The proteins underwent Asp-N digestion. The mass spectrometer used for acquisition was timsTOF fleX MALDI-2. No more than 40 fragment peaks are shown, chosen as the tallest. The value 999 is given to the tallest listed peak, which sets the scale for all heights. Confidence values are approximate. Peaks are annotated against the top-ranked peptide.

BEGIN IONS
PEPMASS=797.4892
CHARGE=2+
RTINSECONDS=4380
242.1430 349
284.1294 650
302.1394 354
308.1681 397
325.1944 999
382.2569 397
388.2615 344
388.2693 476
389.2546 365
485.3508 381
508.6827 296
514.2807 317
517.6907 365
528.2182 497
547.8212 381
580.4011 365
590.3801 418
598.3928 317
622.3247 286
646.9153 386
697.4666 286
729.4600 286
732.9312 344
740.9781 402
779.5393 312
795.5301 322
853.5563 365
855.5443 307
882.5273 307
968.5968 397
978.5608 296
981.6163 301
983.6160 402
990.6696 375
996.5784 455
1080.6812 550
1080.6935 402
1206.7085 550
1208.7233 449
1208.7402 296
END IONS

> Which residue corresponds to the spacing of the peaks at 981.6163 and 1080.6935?
The gap comes to 99.0772. The residue that fits is valine (V), residue mass 99.0684.

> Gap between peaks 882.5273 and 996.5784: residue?
The spacing comes out at 114.0511. That corresponds to asparagine (N), residue mass 114.0429.

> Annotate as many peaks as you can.
mz,ion
388.2615,y4
598.3928,y6
981.6163,y9
1080.6935,y10
590.3801,y11++
646.9153,y12++
302.1394,b3
514.2807,b5
882.5273,b8
996.5784,b9
1206.7085,b11
284.1294,b3-H2O
978.5608,b9-H2O

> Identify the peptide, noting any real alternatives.
DSVIVVLRNPLIAGK 99%